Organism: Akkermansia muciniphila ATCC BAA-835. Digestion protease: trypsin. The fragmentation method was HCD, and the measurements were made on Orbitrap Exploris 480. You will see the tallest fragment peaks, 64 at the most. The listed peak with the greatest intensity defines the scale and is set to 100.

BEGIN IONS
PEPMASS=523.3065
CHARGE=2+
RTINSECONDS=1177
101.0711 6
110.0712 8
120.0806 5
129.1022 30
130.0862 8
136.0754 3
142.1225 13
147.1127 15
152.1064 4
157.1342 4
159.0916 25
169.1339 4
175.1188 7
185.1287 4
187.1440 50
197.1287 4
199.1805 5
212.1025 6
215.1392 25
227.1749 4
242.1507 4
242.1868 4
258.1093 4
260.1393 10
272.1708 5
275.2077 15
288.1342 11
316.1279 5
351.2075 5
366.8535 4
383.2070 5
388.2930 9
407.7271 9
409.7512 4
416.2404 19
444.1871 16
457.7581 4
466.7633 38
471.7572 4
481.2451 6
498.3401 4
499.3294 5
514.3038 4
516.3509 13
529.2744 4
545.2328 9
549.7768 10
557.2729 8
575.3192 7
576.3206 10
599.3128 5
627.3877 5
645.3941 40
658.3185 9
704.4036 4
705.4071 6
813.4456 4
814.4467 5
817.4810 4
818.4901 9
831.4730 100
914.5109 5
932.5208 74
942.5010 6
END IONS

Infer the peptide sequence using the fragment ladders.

The precursor sits at m/z 523.3065 with charge 2+, so the neutral mass is 1044.598 Da.

y series from the C-terminal end, starting value H2O + H+ (19.018):
y1 147.1127: +128.0949 = K
y2 275.2077: +128.0950 = K
y3 388.2930: +113.0853 = L/I
y4 516.3509: +128.0579 = Q
y5 645.3941: +129.0432 = E
y6 831.4730: +186.0789 = W
y7 932.5208: +101.0478 = T
End of the y ladder to MH+: 113.08 = L/I

From a start of one proton (1.007), the b ions read from the N-terminal end:
b2 215.1392: +214.1319 = possibly L/I + T (order not shown)
b? 658.3185: +443.1793 = residues left unassigned
Final b -> MH+ less water: 369.28 = residues left unassigned

Assigned peptide ITWEQIKK, theoretical mass 1044.597 Da. These steps cannot tell L from I.

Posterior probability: 99%
Peaks accounted for: Imm-Q 101.0711; y_1-H2O+ 129.1022; y_1-NH3+ 130.0862; y_1+ 147.1127; Imm-W 159.0916; a_2+ 187.1440; b_2-H2O+ 197.1287; b_2+ 215.1392; int. QI 242.1507; int. IK 242.1868; int. EQ 258.1093; int. TW-CO 260.1393; y_2+ 275.2077; int. TW 288.1342; int. WE 316.1279; b_3-H2O+ 383.2070; y_3+ 388.2930; y_6-NH3++ 407.7271; y_6++ 416.2404; int. WEQ 444.1871; y_7-H2O++ 457.7581; y_7++ 466.7633; y_4-H2O+ 498.3401; y_4-NH3+ 499.3294; p-H2O++ 514.3038; y_4+ 516.3509; int. TWEQ 545.2328; int. WEQI 557.2729; y_5-H2O+ 627.3877; y_5+ 645.3941; b_5+ 658.3185; y_6-NH3+ 814.4467; y_6+ 831.4730; y_7-H2O+ 914.5109; y_7+ 932.5208